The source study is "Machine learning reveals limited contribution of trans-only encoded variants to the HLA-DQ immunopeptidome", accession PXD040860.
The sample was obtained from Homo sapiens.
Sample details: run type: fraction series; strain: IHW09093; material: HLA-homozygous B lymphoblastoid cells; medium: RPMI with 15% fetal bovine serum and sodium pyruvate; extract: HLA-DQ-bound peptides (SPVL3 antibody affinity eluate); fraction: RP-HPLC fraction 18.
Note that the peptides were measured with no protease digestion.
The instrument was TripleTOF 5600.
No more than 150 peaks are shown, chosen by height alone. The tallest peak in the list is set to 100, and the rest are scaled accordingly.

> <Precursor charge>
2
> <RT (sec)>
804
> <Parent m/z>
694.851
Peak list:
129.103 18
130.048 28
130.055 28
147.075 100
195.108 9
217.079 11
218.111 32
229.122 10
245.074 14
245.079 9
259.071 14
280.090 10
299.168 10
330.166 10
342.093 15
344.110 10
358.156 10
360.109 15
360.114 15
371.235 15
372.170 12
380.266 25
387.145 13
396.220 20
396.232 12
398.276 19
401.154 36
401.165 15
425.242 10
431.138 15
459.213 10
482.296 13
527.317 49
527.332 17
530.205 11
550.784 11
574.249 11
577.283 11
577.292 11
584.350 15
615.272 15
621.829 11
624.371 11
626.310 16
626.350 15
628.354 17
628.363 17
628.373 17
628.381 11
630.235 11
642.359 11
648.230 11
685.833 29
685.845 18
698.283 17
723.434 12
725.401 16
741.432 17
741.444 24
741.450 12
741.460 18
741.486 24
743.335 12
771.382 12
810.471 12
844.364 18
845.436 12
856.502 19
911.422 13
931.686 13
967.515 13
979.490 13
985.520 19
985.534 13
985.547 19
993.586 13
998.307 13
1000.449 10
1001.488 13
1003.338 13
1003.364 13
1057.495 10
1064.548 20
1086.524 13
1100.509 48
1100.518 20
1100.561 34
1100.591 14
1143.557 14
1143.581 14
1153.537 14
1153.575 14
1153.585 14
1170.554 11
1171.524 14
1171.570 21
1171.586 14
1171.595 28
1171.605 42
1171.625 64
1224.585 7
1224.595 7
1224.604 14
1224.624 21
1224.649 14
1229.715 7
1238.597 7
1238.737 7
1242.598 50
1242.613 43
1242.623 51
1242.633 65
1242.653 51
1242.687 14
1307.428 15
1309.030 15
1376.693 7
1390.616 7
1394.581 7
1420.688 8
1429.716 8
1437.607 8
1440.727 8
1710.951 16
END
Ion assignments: {"147.075": "y(1) +Q", "218.111": "y(2) +A", "648.230": "y(6)", "398.276": "b(4)", "527.317": "b(5) +E", "628.363": "b(6) +T", "741.450": "b(7) +L", "371.235": "b(7)^2", "856.502": "b(8) +D", "985.520": "b(9) +E", "1100.561": "b(10) +D", "550.784": "b(10)^2", "1171.586": "b(11) +A", "1242.623": "b(12) +A", "621.829": "b(12)^2", "130.048": "y(1)-NH3", "387.145": "y(4)-NH3", "630.235": "y(6)-H2O", "743.335": "y(7)-H2O", "844.364": "y(8)-H2O", "1086.524": "y(10)-H2O", "380.266": "b(4)-H2O", "723.434": "b(7)-H2O", "967.515": "b(9)-H2O", "1153.575": "b(11)-H2O", "577.292": "b(11)-H2O^2", "1224.604": "b(12)-H2O", "129.103": "a(2)", "1143.581": "a(11)", "685.845": "precursor-H2O^2", "330.166": "internal TLD", "342.093": "internal DED-H2O", "358.156": "internal LDE", "360.109": "internal DED", "431.138": "internal DEDA", "459.213": "internal ETLD"}
Peptide matches:
  VGKLETLDEDAAQ [0.99]
PTMs: none; Chemical formula: C58H97N15O24; Calculated mass: 1387.6831 Da; Explained intensity: 33%; Bonds covered: 9 of 12; Source protein: Carbohydrate sulfotransferase 12 (CHST12, Q9NRB3); Measured neutral mass: 1387.687 Da; Order taken from the database: V1-L4